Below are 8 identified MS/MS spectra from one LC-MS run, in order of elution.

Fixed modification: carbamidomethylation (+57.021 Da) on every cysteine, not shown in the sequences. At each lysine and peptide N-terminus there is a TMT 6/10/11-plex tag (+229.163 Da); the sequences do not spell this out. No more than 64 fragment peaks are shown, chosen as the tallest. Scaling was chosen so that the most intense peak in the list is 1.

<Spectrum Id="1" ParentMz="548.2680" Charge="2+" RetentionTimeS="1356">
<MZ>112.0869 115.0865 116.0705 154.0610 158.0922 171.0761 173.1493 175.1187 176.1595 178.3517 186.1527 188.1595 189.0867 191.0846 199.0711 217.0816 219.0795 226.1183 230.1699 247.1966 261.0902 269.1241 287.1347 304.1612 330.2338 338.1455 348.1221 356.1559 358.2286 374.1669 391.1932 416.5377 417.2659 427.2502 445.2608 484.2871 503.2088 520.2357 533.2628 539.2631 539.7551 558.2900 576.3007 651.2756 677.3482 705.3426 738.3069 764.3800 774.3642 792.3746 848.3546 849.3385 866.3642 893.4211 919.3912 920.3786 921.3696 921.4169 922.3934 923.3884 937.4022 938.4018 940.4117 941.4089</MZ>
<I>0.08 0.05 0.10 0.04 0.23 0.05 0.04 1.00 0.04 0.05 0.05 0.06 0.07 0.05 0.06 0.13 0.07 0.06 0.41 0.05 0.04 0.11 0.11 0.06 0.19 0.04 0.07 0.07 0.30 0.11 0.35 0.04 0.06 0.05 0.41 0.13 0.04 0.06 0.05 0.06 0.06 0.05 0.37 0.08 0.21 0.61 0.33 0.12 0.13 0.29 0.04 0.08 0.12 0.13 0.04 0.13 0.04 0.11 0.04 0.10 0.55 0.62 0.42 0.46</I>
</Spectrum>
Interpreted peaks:
175.1187: y1 +R
304.1612: y2 +E
391.1932: y3 +S
520.2357: y4 +E
651.2756: y5 +M
738.3069: y6 +S
358.2286: b1 +Q
445.2608: b2 +S
576.3007: b3 +M
705.3426: b4 +E
792.3746: b5 +S
921.4169: b6 +E
158.0922: y1-NH3
287.1347: y2-NH3
374.1669: y3-NH3
503.2088: y4-NH3
427.2502: b2-H2O
558.2900: b3-H2O
774.3642: b5-H2O
330.2338: a1
417.2659: a2
677.3482: a4
764.3800: a5
893.4211: a6
539.2631: parent-H2O++
539.7551: parent-NH3++
189.0867: int(ES-CO)
191.0846: int(SM-CO)
199.0711: int(ES-H2O)
217.0816: int(ES)
219.0795: int(SM)
261.0902: int(ME)
348.1221: int(SME)
112.0869: imm. R-NH3
230.1699: whole tag
Ranked matches:
#1 QSMESER 99%
PTMs: only the fixed ones
Cleavages seen: 6 of 6
Observed mass: 1094.521 Da

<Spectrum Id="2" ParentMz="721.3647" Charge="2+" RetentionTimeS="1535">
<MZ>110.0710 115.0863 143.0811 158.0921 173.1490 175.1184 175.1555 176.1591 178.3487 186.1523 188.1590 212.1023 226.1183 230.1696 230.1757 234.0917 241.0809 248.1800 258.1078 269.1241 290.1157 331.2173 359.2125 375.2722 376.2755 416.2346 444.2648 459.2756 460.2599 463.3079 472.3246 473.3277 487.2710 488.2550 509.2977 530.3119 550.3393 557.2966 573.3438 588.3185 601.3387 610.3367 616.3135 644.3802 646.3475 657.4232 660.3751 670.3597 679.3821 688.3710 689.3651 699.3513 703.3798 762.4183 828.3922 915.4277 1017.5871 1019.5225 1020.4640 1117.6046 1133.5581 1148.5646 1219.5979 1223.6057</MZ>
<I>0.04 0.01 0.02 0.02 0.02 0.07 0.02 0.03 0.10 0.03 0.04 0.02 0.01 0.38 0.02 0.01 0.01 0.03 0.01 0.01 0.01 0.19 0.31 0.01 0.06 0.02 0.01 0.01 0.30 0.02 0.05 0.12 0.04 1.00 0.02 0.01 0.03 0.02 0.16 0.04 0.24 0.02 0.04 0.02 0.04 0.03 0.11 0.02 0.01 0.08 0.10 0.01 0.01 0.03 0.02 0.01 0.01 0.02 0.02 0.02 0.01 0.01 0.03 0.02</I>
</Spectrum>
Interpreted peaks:
376.2755: y1 +K
463.3079: y2 +S
550.3393: y3 +S
679.3821: y4 +E
359.2125: b1 +E
416.2346: b2 +G
487.2710: b3 +A
616.3135: b4 +E
762.4183: y5-CH4SO
1019.5225: y8-CH4SO
699.3513: b5-CH4SO
828.3922: b6-CH4SO
915.4277: b7-CH4SO
331.2173: a1
459.2756: a3
588.3185: a4
689.3651: parent-CH4SO++
230.1696: whole tag
Ranked matches:
#1 EGAEM[Oxidation]ESSK 99%
PTMs: oxidation on M5
Cleavages seen: 8 of 8
Observed mass: 1440.715 Da

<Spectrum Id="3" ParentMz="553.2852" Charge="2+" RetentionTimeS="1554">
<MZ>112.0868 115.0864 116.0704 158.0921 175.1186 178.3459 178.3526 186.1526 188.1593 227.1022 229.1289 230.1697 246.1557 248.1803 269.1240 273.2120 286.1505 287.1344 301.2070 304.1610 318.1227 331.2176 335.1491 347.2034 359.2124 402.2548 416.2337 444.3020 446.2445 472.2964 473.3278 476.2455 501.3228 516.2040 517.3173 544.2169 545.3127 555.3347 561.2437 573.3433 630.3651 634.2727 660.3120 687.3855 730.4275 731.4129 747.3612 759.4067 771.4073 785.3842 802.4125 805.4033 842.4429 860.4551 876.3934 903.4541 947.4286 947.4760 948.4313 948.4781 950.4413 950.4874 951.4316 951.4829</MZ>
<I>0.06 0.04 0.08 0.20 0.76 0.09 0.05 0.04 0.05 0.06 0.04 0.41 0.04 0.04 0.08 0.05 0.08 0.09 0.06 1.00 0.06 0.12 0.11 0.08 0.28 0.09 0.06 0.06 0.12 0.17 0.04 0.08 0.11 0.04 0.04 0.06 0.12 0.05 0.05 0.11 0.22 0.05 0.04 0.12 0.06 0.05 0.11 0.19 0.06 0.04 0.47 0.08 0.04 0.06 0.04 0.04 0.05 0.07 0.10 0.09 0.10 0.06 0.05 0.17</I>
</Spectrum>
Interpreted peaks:
175.1186: y1 +R
304.1610: y2 +E
634.2727: y5 +TND
747.3612: y6 +L
359.2124: b1 +E
472.2964: b2 +L
573.3433: b3 +T
687.3855: b4 +N
802.4125: b5 +D
158.0921: y1-NH3
286.1505: y2-H2O
287.1344: y2-NH3
516.2040: y4-NH3
555.3347: b3-H2O
785.3842: b5-NH3
331.2176: a1
444.3020: a2
112.0868: imm. R-NH3
230.1697: whole tag
Ranked matches:
#1 ELTNDER 99%
PTMs: only the fixed ones
Cleavages seen: 6 of 6
Observed mass: 1104.556 Da
Another precursor seems to contribute: SEVPECR, charge 2, m/z 553.28; its peaks: y2 335.1491, b2 446.2445, b3 545.3127, y4 561.2437, y5 660.3120, b5 771.4073

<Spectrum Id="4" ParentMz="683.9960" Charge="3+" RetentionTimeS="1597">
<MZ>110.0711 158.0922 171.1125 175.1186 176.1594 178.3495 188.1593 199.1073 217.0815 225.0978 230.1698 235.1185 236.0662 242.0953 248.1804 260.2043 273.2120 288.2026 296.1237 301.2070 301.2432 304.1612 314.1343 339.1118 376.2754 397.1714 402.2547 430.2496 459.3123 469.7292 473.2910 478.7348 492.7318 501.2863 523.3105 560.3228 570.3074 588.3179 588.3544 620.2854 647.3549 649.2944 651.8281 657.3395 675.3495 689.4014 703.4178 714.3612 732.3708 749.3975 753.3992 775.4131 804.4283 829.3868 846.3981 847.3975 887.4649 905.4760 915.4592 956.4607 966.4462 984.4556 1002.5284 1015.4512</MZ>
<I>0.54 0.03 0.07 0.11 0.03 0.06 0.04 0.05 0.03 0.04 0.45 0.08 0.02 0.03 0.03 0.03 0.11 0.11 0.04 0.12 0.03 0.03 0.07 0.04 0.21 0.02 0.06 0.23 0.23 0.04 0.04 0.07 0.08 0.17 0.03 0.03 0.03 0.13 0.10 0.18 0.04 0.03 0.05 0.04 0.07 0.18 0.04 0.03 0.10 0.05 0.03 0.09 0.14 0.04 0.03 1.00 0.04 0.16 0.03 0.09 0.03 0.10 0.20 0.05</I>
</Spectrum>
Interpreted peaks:
376.2754: y1 +K
523.3105: y2 +M[Oxidation]
753.3992: y4 +TE
301.2070: b1 +A
430.2496: b2 +E
501.2863: b3 +A
588.3179: b4 +S
675.3495: b5 +S
732.3708: b6 +G
847.3975: b7 +D
984.4556: b8 +H
492.7318: b8++
649.2944: b11++ +PTD
459.3123: y2-CH4SO
588.3544: y3-CH4SO
689.4014: y4-CH4SO
804.4283: y5-CH4SO
905.4760: y6-CH4SO
1002.5284: y7-CH4SO
570.3074: b4-H2O
657.3395: b5-H2O
714.3612: b6-H2O
829.3868: b7-H2O
966.4462: b8-H2O
273.2120: a1
402.2547: a2
473.2910: a3
560.3228: a4
647.3549: a5
956.4607: a8
171.1125: int(PT-CO)
199.1073: int(PT)
217.0815: int(TD)
235.1185: int(HP)
296.1237: int(PTD-H2O)
314.1343: int(PTD)
110.0711: imm. H
230.1698: whole tag
Ranked matches:
#1 AEASSGDHPTDTEM[Oxidation]K 99%
PTMs: oxidation on M14
Cleavages seen: 11 of 14
Observed mass: 2048.966 Da

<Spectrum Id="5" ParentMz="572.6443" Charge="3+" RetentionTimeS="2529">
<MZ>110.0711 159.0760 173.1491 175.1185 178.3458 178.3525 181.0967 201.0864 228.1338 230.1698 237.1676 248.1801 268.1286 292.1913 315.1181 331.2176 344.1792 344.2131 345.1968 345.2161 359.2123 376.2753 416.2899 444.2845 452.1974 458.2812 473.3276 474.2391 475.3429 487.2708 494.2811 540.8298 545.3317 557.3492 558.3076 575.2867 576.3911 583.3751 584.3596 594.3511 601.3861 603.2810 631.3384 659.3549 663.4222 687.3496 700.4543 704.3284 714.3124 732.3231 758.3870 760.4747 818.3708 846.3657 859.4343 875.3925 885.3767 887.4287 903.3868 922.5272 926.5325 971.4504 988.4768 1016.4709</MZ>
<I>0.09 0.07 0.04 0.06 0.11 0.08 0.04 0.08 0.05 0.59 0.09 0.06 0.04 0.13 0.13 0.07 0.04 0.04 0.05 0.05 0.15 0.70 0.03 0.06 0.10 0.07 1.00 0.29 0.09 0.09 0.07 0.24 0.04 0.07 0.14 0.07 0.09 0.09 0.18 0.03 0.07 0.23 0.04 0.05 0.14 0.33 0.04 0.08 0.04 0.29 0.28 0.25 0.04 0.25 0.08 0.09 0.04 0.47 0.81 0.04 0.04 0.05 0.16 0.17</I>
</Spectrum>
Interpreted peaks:
376.2753: y1 +K
473.3276: y2 +P
237.1676: y2++
601.3861: y3 +Q
700.4543: y4 +V
359.2123: b1 +E
474.2391: b2 +D
603.2810: b3 +E
732.3231: b4 +E
846.3657: b5 +N
903.3868: b6 +G
1016.4709: b7 +L
583.3751: y3-H2O
584.3596: y3-NH3
714.3124: b4-H2O
885.3767: b6-H2O
331.2176: a1
575.2867: a3
704.3284: a4
818.3708: a5
875.3925: a6
988.4768: a7
228.1338: int(VQ)
230.1698: whole tag
Ranked matches:
#1 EDEENGLVQPK 99%
PTMs: only the fixed ones
Cleavages seen: 10 of 10
Observed mass: 1714.911 Da

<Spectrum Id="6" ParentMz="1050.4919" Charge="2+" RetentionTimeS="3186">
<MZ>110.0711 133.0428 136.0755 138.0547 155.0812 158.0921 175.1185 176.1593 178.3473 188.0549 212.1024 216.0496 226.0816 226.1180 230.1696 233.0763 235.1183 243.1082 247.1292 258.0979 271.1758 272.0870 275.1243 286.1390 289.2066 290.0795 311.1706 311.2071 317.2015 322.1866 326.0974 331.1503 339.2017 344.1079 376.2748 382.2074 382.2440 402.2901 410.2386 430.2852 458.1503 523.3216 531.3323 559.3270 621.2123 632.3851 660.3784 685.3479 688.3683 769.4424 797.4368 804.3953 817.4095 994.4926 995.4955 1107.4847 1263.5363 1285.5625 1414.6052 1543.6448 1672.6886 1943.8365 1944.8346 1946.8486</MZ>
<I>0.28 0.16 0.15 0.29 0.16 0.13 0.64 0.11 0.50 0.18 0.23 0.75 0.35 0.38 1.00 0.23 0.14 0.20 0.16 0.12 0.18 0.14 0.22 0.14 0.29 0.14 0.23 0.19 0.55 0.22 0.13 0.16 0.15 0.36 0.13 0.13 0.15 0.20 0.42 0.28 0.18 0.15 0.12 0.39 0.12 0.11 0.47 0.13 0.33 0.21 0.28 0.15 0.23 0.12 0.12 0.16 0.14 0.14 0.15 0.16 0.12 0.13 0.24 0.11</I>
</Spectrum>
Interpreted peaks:
175.1185: y1 +R
994.4926: y9
317.2015: b1 +S
430.2852: b2 +L
559.3270: b3 +E
688.3683: b4 +E
817.4095: b5 +E
158.0921: y1-NH3
271.1758: y2-NH3
289.2066: a1
402.2901: a2
531.3323: a3
660.3784: a4
133.0428: imm. C(cam)
230.1696: whole tag
995.4955: y9 isotope
Ranked matches:
#1 SLEEECESSLCTSALR 90%
PTMs: only the fixed ones
Cleavages seen: 7 of 15
Observed mass: 2098.969 Da

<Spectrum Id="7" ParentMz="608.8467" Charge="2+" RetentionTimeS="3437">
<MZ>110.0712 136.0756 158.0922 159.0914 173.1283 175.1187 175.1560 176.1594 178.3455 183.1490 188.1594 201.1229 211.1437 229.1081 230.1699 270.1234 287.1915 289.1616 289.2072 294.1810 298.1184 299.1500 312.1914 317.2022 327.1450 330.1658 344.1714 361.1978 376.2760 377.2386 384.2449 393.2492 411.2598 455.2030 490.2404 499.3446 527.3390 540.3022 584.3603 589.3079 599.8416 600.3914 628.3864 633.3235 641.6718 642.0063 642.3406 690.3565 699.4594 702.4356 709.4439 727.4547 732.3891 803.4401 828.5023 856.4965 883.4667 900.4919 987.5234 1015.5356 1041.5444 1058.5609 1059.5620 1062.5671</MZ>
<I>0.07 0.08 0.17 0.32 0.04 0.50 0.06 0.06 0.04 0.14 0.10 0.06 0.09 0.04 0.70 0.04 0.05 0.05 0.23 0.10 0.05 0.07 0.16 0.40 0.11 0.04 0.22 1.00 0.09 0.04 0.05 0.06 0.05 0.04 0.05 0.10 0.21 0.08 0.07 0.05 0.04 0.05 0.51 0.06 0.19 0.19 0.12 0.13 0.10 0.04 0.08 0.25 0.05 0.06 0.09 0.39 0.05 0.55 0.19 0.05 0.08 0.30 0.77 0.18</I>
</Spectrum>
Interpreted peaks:
175.1187: y1 +R
361.1978: y2 +W
490.2404: y3 +E
589.3079: y4 +V
690.3565: y5 +T
803.4401: y6 +I
900.4919: y7 +P
317.2022: b1 +S
527.3390: b3 +PI
628.3864: b4 +T
727.4547: b5 +V
856.4965: b6 +E
158.0922: y1-NH3
344.1714: y2-NH3
883.4667: y7-NH3
709.4439: b5-H2O
289.2072: a1
499.3446: a3
600.3914: a4
699.4594: a5
828.5023: a6
599.8416: parent-H2O++
173.1283: int(TV-CO)
183.1490: int(PI-CO)
201.1229: int(TV)
211.1437: int(PI)
294.1810: int(PIT-H2O)
312.1914: int(PIT)
330.1658: int(TVE)
411.2598: int(PITV)
540.3022: int(PITVE)
159.0914: imm. W
230.1699: whole tag
Ranked matches:
#1 SPITVEWR 90%
#2 SPLTVEWR 5%
PTMs: only the fixed ones
Cleavages seen: 7 of 7
Observed mass: 1215.679 Da

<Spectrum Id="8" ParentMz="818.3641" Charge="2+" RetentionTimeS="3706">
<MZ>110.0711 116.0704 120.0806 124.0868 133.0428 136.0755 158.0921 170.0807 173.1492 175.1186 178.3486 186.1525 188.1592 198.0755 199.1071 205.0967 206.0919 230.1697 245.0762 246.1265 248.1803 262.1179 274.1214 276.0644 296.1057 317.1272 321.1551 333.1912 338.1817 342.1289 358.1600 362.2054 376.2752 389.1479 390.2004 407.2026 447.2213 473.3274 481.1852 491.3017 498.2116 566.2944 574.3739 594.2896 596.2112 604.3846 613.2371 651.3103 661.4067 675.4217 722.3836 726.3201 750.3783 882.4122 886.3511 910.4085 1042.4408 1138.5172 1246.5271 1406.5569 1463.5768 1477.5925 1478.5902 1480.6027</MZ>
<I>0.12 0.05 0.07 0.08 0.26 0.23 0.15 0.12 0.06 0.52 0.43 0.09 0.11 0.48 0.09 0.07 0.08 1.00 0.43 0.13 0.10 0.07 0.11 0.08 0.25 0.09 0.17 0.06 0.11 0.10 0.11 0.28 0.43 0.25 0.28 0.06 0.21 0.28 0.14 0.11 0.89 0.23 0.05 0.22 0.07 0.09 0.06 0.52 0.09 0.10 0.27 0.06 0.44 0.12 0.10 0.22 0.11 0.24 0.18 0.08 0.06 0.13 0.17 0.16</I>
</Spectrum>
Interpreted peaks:
175.1186: y1 +R
338.1817: y2 +Y
498.2116: y3 +C
613.2371: y4 +D
726.3201: y5 +L
886.3511: y6 +C
1042.4408: y8 +GV
1246.5271: y10 +GF
390.2004: b1 +C
447.2213: b2 +G
594.2896: b3 +F
651.3103: b4 +G
750.3783: b5 +V
910.4085: b6 +C
1138.5172: b8 +LD
158.0921: y1-NH3
321.1551: y2-NH3
481.1852: y3-NH3
596.2112: y4-NH3
362.2054: a1
566.2944: a3
722.3836: a5
882.4122: a6
205.0967: int(GF)
246.1265: int(CL-CO)
262.1179: int(GFG)
274.1214: int(CL)
276.0644: int(DC)
317.1272: int(GVC)
389.1479: int(CLD)
120.0806: imm. F
133.0428: imm. C(cam)
136.0755: imm. Y
230.1697: whole tag
Ranked matches:
#1 CGFGVCLDCYR 99%
PTMs: only the fixed ones
Cleavages seen: 10 of 10
Observed mass: 1634.714 Da

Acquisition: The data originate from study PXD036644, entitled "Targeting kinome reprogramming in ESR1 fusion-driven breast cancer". Species in the dataset: Homo sapiens and Mus musculus. The study profiles proteome, phosphoproteome and enriched kinome of estrogen receptor-positive breast cancer patient-derived xenograft tumors, including ESR1 fusion-driven models, to find kinase reprogramming that could be targeted. Tumors were compared in multiplexed TMT experiments with deep fractionation and by targeted kinobead assays. Sample conditions: material: patient-derived xenograft tumor; clinical group: ER-positive breast cancer; fraction: 05. The digest was prepared with trypsin. The spectra come from LTQ Orbitrap, and fragmentation was by HCD.